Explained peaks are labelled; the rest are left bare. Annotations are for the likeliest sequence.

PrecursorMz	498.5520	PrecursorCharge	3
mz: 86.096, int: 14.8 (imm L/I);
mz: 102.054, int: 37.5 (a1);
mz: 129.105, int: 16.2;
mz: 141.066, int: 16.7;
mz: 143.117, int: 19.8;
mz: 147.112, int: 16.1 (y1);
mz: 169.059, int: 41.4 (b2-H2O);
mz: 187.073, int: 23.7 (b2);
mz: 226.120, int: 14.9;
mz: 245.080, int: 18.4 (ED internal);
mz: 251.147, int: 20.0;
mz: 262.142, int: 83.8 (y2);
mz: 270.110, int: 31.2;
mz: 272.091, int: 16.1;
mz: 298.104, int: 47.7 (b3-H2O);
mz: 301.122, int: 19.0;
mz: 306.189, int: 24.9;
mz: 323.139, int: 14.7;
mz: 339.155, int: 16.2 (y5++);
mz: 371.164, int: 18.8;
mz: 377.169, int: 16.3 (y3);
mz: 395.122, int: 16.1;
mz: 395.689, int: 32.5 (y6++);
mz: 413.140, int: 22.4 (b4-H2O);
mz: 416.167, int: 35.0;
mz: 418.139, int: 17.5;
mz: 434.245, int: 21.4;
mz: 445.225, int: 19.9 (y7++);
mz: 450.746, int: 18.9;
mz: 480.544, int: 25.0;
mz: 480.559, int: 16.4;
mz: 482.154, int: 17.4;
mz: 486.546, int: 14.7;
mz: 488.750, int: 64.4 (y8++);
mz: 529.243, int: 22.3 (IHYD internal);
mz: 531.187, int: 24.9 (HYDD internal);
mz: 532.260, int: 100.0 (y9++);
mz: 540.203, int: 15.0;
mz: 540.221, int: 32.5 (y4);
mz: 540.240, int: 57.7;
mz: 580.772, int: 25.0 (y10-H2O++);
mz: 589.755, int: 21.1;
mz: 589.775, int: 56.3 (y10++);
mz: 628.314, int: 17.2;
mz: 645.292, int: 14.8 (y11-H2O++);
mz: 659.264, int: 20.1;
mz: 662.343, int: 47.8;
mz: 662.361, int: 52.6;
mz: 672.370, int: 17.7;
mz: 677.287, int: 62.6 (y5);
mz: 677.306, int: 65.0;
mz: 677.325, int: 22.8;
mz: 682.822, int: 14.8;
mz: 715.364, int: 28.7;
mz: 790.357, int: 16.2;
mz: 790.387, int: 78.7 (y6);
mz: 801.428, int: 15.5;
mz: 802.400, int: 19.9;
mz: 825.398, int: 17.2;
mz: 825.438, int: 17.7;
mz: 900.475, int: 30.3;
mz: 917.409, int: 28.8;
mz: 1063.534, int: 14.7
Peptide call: EGEDSSVIHYDDK
Estimated probability: 0.99
Modified residues: none | Formula: C62H92N16O27 | Theoretical neutral mass: 1492.6318 Da | Intensity explained: 48% | Organism: Homo sapiens | Observed mass: 1492.634 Da | Residues the ladder does not order: E1-G2

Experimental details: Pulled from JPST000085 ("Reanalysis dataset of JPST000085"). The sample under study is from Homo sapiens. Deep single-shot proteome profiling of a human induced pluripotent stem cell line using a two-meter monolithic silica C18 capillary column without prefractionation. There are no experimental groups; runs appear to be repeated analyses of three samples. Sample details: strain: 585A1 induced pluripotent stem cell line; material: cells. Protease: trypsin. Measurements were performed with TripleTOF 5600 as the instrument.